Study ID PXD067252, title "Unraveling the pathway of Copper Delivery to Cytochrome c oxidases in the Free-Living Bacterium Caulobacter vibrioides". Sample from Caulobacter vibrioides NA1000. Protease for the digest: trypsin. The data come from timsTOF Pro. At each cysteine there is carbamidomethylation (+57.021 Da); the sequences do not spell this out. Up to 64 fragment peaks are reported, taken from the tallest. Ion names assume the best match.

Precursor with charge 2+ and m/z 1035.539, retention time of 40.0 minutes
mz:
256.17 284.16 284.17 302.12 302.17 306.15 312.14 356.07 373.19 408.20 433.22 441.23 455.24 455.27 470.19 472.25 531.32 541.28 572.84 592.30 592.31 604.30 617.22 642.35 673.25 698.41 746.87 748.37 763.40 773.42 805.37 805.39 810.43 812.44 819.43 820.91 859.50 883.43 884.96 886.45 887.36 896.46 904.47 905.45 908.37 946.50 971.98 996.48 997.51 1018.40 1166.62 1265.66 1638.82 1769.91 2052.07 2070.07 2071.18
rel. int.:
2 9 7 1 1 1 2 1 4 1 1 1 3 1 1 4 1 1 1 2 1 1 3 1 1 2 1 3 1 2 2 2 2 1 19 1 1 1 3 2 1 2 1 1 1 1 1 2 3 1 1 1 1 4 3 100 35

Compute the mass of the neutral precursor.
Using (m/z − 1.00728) × 2, the mass is 2069.063 Da.

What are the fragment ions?
y2 +HK	284.17
y4 +NG	455.24
y5 +H	592.30
y7 +GV	748.37
y9 +TF	996.48
y11 +GL	1166.62
y12 +V	1265.66
y15++ +PQF	819.43
y16++ +M	884.96
b3 +STI	302.17
b4 +M	433.22
b7 +PQF	805.39
b8 +V	904.47
y15-H2O++	810.43
b3-H2O	284.16
b8-H2O	886.45
precursor	2070.07
internal PQF	373.19

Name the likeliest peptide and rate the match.
STIMPQFVGLTFGVHNGHK, confident, 99%

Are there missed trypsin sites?
No.

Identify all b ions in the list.
b3, b4, b7 and b8.